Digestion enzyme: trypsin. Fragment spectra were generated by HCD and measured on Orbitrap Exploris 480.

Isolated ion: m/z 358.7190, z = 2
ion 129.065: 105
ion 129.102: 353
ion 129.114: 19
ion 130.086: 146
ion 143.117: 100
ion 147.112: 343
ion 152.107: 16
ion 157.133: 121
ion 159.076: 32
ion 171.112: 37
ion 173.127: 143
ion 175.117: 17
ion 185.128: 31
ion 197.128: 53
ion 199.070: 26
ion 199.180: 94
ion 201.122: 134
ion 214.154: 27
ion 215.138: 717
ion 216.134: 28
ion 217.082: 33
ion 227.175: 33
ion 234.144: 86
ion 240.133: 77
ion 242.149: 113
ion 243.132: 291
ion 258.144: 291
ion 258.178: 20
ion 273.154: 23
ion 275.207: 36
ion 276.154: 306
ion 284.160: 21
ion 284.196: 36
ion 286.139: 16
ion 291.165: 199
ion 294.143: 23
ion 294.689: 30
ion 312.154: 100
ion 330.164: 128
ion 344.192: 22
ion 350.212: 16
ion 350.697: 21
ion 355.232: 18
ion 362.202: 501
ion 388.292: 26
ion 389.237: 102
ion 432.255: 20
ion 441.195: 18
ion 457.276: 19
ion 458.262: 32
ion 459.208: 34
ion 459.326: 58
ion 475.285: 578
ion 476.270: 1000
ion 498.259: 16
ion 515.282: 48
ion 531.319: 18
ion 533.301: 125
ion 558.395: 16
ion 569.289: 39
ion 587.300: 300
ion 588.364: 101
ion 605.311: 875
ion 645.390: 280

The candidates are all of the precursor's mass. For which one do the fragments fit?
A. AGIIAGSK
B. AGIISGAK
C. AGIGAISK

The answer is AGIIAGSK, option A. Number of matched b and y ions: 11 for A, 9 for B and 8 for C.

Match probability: 0.99
Identified fragments: {"y1 +K": 147.112, "y2 +S": 234.144, "y3 +G": 291.165, "y4 +A": 362.202, "y5 +I": 475.285, "y6 +I": 588.364, "y6^2+": 294.689, "y7 +G": 645.390, "b2 +AG": 129.065, "b3 +I": 242.149, "b4 +I": 355.232, "y1-H2O": 129.102, "y1-NH3": 130.086, "y2-H2O": 216.134, "y3-H2O": 273.154, "y4-H2O": 344.192, "y5-H2O": 457.276, "y5-NH3": 458.262, "a3": 214.154, "int GII": 284.196}